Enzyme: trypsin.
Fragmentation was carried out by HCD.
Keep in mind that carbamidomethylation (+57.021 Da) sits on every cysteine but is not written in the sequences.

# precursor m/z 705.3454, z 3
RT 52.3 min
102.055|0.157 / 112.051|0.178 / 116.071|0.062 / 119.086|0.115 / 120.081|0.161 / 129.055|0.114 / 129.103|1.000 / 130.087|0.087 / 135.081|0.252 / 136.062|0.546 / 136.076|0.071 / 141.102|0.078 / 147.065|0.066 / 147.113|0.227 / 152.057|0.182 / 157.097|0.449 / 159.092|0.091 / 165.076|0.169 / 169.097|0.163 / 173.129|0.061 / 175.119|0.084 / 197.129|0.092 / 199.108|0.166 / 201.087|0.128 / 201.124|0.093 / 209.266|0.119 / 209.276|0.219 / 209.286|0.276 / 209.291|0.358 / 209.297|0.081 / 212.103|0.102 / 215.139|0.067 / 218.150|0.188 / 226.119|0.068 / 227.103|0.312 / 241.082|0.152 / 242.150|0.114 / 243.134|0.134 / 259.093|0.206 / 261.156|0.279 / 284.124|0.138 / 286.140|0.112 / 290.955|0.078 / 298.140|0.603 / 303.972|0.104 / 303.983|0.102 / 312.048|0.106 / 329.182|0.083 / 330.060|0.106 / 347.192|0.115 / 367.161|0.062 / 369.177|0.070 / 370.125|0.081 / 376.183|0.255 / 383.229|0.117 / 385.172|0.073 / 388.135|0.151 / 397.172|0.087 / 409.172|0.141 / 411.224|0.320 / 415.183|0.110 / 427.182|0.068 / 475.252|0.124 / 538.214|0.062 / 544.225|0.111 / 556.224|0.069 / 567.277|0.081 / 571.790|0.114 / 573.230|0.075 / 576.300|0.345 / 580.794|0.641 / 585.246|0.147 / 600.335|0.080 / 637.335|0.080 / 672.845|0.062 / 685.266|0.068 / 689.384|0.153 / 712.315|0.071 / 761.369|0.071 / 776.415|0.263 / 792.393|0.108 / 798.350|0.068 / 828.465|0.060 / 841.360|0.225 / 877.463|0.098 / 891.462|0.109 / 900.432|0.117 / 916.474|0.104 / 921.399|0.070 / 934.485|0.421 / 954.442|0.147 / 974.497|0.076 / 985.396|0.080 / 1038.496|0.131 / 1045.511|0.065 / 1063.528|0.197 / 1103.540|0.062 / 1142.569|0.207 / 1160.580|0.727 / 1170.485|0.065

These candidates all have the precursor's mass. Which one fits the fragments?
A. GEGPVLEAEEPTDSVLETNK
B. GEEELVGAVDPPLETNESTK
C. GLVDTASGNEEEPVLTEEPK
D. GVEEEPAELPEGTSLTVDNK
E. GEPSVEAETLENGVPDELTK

D. Count of matched b and y ions: 3 for A, 1 for B, 1 for C, 20 for D and 2 for E.

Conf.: 0.99
Identified fragments:
ion	m/z
imm. E	102.055
a2	129.103
y1-NH3	130.087
int(PA-CO)	141.102
y1	147.113
b2	157.097
int(PA)	169.097
int(SL-CO)	173.129
int(LT-H2O)	197.129
int(EP-CO)	199.108
int(AE)	201.087
int(SL)	201.124
int(LT)	215.139
int(EP)	227.103
int(EE-H2O)	241.082
int(EL)	243.134
int(EE)	259.093
y2	261.156
int(PEG)	284.124
b3	286.140
int(EPA)	298.140
int(EEE-H2O)	370.125
y3	376.183
int(PEGT)	385.172
int(EEE)	388.135
b4-H2O	397.172
int(PAEL)	411.224
b4	415.183
int(EEPA)	427.182
y4	475.252
b5	544.225
y11-H2O++	571.790
y5	576.300
y11++	580.794
y12++	637.335
y6	689.384
b7	712.315
y7	776.415
b8	841.360
y8	877.463
y9-H2O	916.474
y9	934.485
b9	954.442
y10-H2O	1045.511
y10	1063.528
y11-H2O	1142.569
y11	1160.580